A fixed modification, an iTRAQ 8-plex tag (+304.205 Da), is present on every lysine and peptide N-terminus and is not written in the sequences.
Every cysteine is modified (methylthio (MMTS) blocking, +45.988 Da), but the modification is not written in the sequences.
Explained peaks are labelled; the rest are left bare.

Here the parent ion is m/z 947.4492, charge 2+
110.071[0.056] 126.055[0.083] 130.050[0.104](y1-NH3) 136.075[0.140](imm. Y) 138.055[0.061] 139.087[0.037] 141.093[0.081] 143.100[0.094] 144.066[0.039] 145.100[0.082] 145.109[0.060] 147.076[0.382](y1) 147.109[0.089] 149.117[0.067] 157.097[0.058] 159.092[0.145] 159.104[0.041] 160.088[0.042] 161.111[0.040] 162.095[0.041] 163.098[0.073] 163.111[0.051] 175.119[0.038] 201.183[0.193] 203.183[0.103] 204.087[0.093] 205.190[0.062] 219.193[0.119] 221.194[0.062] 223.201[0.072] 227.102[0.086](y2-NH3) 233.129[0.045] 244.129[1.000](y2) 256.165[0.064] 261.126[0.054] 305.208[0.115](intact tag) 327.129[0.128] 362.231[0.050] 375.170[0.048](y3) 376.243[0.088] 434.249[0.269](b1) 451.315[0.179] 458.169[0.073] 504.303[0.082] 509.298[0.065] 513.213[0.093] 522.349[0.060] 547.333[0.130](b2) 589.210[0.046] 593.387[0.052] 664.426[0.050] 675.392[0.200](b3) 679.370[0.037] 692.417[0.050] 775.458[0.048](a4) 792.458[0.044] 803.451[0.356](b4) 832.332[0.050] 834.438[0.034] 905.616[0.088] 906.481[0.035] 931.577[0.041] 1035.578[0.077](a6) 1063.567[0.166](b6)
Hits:
* EIQQPYPNNMMPQ	very likely, 90%
PTMs: only the fixed ones
Calculated monoisotopic mass: 1892.9068 Da
Error: -12.1 ppm
Backbone bonds with an ion: 8 of 12
Precursor neutral mass: 1892.884 Da
Specificity: one end was not made by the enzyme

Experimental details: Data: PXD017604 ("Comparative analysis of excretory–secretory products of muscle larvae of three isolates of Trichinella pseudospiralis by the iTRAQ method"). Organism: Trichinella pseudospiralis. Recorded for this sample: material: excretory-secretory products of muscle larvae; time: muscle larva stage; isolates mixed: USA, Australia, Russia (2 channels each). The sample was digested using trypsin. MS/MS acquired on Q Exactive.